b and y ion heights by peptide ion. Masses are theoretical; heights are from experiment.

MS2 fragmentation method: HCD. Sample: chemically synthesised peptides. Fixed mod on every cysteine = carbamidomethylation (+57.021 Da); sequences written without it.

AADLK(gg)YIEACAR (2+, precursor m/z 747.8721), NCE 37
-----
143.0815  10.0 [b2]
175.1190  10.0 [y1]
246.1561  4.0 [y2]
258.1085  40.0 [b3]
371.1925  4.0 [b4]
406.1867  8.0 [y3]
477.2238  26.0 [y4]
562.7795  2.0 [y8²⁺]
606.2664  31.0 [y5]
613.3304  3.0 [b5]
719.3505  48.0 [y6]
882.4138  100.0 [y7]
1124.5518  28.0 [y8]
1237.6357  4.0 [y9]
1352.6627  3.0 [y10]
-----

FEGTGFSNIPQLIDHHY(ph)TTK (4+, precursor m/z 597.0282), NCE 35
-----
147.1128  11.0 [y1]
248.1605  4.0 [y2]
277.1183  12.0 [b2]
334.1397  4.0 [b3]
349.2082  4.0 [y3]
365.1520  4.0 [y5²⁺]
433.6815  11.0 [y6²⁺]
478.2255  14.0 [y11³⁺]
492.2089  9.0 [b5]
592.2378  16.0 [y4]
604.2790  18.0 [y9²⁺]
639.2773  2.0 [b6]
668.3083  3.0 [y10²⁺]
716.8347  100.0 [y11²⁺]
729.2968  23.0 [y5]
773.3767  3.0 [y12²⁺]
840.3522  12.0 [b8]
866.3557  23.0 [y6]
981.3826  15.0 [y7]
1094.4667  16.0 [y8]
1207.5507  19.0 [y9]
-----

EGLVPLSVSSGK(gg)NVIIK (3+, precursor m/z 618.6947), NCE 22
-----
187.0713  1.0 [b2]
300.1554  5.0 [b3]
399.2238  2.0 [b4]
623.3617  3.0 [y11²⁺]
679.9037  2.0 [y12²⁺]
728.4301  100.0 [y13²⁺]
777.9643  6.0 [y14²⁺]
834.5063  1.0 [y15²⁺]
1059.6157  1.0 [y9]
-----

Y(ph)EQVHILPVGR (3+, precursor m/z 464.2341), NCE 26
-----
175.1190  2.0 [y1]
214.6344  14.0 [y4²⁺]
232.1404  3.0 [y2]
271.1765  1.0 [y5²⁺]
331.2088  6.0 [y3]
369.1364  2.0 [b5²⁺]
373.0795  7.0 [b2]
396.2480  11.0 [y7²⁺]
428.2616  100.0 [y4]
445.7822  5.0 [y8²⁺]
501.1381  2.0 [b3]
509.8115  7.0 [y9²⁺]
541.3456  10.0 [y5]
574.3328  5.0 [y10²⁺]
600.2065  1.0 [b4]
654.4297  6.0 [y6]
737.2654  21.0 [b5]
791.4886  2.0 [y7]
850.3495  40.0 [b6]
963.4335  5.0 [b7]
-----

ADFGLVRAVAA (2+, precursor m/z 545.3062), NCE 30
-----
161.0921  50.0 [y2]
187.0713  29.0 [b2]
334.1397  6.0 [b3]
380.2110  9.0 [b7²⁺]
391.1612  13.0 [b4]
415.7296  11.0 [b8²⁺]
452.2742  8.0 [y9²⁺]
465.2638  3.0 [b9²⁺]
487.2987  32.0 [y5]
504.2453  12.0 [b5]
586.3671  70.0 [y6]
699.4512  29.0 [y7]
756.4727  100.0 [y8]
759.4148  11.0 [b7]
830.4519  25.0 [b8]
903.5411  34.0 [y9]
929.5203  40.0 [b9]
1000.5574  6.0 [b10]
1018.5680  5.0 [y10]
-----

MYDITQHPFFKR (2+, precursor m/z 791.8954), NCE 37
-----
175.1190  27.0 [y1]
295.1111  17.0 [b2]
303.2139  5.0 [y2]
410.1380  66.0 [b3]
416.2348  5.0 [y6²⁺]
450.2823  7.0 [y3]
480.2641  2.0 [y7²⁺]
523.2221  3.0 [b4]
530.7880  4.0 [y8²⁺]
587.3300  4.0 [y9²⁺]
597.3508  8.0 [y4]
624.2698  3.0 [b5]
644.8435  3.0 [y10²⁺]
694.4035  100.0 [y5]
726.3751  2.0 [y11²⁺]
831.4624  39.0 [y6]
889.3873  2.0 [b7]
959.5210  20.0 [y7]
1060.5687  41.0 [y8]
1173.6527  11.0 [y9]
1288.6797  18.0 [y10]
1451.7430  4.0 [y11]
-----

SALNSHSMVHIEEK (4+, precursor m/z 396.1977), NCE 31
-----
147.1128  100.0 [y1]
159.0764  96.0 [b2]
276.1554  75.0 [y2]
328.1741  23.0 [y5²⁺]
370.5185  17.0 [y9³⁺]
399.5291  10.0 [y10³⁺]
405.1980  53.0 [y3]
437.5434  25.0 [y11³⁺]
475.2381  30.0 [y12³⁺]
486.7446  35.0 [y8²⁺]
498.9172  9.0 [y13³⁺]
518.2820  75.0 [y4]
555.2740  64.0 [y9²⁺]
598.7900  45.0 [y10²⁺]
655.3409  65.0 [y5]
655.8115  74.0 [y11²⁺]
697.3264  8.0 [b7]
712.3536  10.0 [y12²⁺]
754.4094  30.0 [y6]
885.4499  31.0 [y7]
972.4819  73.0 [y8]
-----

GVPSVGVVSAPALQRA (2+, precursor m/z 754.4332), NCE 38
-----
157.0972  34.0 [b2]
246.1561  6.0 [y2]
254.1499  5.0 [b3]
341.1819  70.0 [b4]
374.2146  7.0 [y3]
440.2504  33.0 [b5]
487.2987  5.0 [y4]
497.2718  5.0 [b6]
558.3358  3.0 [y5]
584.3458  5.0 [y12²⁺]
596.3402  4.0 [b7]
655.3886  71.0 [y6]
676.3882  2.0 [y14²⁺]
695.4086  1.0 [b8]
726.4257  33.0 [y7]
813.4577  99.0 [y8]
912.5261  99.0 [y9]
1011.5945  22.0 [y10]
1068.6160  100.0 [y11]
1167.6844  20.0 [y12]
1254.7164  18.0 [y13]
1351.7692  8.0 [y14]
-----

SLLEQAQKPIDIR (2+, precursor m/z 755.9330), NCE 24
-----
175.1190  40.0 [y1]
288.2030  100.0 [y2]
534.8116  40.0 [y9²⁺]
599.3329  20.0 [y10²⁺]
613.3668  100.0 [y5]
642.3457  40.0 [b6]
655.8750  40.0 [y11²⁺]
741.4617  40.0 [y6]
869.5203  40.0 [y7]
940.5574  40.0 [y8]
1223.6631  40.0 [b11]
-----